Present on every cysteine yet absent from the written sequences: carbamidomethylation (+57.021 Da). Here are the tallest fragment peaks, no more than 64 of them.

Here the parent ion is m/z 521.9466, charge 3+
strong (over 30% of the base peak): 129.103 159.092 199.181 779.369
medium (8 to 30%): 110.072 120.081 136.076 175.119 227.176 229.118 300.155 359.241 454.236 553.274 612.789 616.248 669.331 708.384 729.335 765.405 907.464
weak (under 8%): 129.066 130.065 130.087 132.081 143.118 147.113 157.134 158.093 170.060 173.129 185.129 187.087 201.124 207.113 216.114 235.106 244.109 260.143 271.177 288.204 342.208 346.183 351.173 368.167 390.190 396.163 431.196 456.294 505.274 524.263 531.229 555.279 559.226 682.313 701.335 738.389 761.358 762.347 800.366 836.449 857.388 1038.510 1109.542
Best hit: LLLDAMKPEGSSFR
Reliability: 0.99
Mods: none | Formula: C69H114N18O21S | Calculated mass: 1562.8127 Da | Explained intensity: 51% | Bond coverage: 9 of 13 | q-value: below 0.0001
Annotation: 120.081 imm. F, 158.093 y1-NH3, 175.119 y1, 199.181 a2, 201.124 internal-LD-CO, 207.113 internal-SF-CO, 227.176 b2, 229.118 internal-LD, 235.106 internal-SF, 260.143 internal-MK, 300.155 internal-LDA, 390.190 y7^2, 431.196 internal-LDAM, 454.236 y8^2, 553.274 y5, 555.279 y10^2, 612.789 y11^2, 669.331 y12^2, 682.313 y6, 761.358 y7-H2O, 762.347 y7-NH3, 779.369 y7, 907.464 y8, 1038.510 y9, 1109.542 y10

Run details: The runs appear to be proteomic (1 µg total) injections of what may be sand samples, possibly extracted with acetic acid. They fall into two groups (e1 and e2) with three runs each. Protease: trypsin. The experiment used HCD for fragmentation.